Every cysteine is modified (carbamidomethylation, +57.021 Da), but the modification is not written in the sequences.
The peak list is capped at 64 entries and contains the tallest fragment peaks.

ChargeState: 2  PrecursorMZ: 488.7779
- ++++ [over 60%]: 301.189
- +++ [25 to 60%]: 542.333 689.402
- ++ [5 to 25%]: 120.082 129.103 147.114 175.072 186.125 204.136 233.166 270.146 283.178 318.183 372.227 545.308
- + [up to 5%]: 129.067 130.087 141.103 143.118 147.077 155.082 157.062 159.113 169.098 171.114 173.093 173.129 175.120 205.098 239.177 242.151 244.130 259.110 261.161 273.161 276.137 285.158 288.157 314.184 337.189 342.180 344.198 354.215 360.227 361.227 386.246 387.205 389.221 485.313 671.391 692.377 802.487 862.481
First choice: SSIFGLAPGK [firm]
PTMs: none
Chemical formula: C45H73N11O13
Calculated mass: 975.5389 Da
Precursor error: +2.4 ppm
Matched intensity: 87%
Bond coverage: 8 of 9
Identified fragments:
- y1, 147.114
- y2, 204.136
- y3, 301.189
- y4, 372.227
- y5, 485.313
- y6, 542.333
- y7, 689.402
- y8, 802.487
- b2, 175.072
- b3, 288.157
- y1-H2O, 129.103
- y1-NH3, 130.087
- y2-H2O, 186.125
- y3-H2O, 283.178
- y4-H2O, 354.215
- b2-H2O, 157.062
- b3-H2O, 270.146
- a2, 147.077
- int AP-CO, 141.103
- int GL-CO, 143.118
- int PG, 155.082
- int AP, 169.098
- int GL, 171.114
- int FG, 205.098
- int IF-CO, 233.166
- int GLA, 242.151
- int IF, 261.161
- int IFG, 318.183
- int FGLA, 389.221
- imm F, 120.082

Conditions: In terms of species, the sample is from Homo sapiens. These are HCD spectra.